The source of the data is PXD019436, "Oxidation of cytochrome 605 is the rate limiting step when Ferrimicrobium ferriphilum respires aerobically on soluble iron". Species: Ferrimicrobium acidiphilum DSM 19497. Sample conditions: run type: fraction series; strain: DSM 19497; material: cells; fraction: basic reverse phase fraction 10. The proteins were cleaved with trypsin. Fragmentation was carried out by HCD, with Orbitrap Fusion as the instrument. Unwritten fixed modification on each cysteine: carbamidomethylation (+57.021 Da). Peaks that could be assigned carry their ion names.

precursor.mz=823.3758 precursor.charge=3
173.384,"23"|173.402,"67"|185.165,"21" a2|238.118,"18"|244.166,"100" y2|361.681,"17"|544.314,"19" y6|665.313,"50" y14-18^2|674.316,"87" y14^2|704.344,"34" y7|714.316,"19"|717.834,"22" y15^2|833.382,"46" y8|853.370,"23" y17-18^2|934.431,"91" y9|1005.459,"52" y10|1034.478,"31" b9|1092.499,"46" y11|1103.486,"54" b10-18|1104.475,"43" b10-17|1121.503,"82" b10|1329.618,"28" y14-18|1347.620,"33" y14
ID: IVNGIM(+15.99)TCESPGTSATECGSGVPK
Chance of being right: 90%
Other possibilities: none in contention
Mods: oxidation on M6
Theoretical neutral mass: 2467.1029 Da
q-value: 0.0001
Protein: Bacterial extracellular solute-binding protein (FEAC_09250, A0A0D8FVB3)
Taxon: Ferrimicrobium acidiphilum
Observed mass: 2467.106 Da
Residues the ladder does not order: I1-E9, P11-T13, G19-V22, P23-K24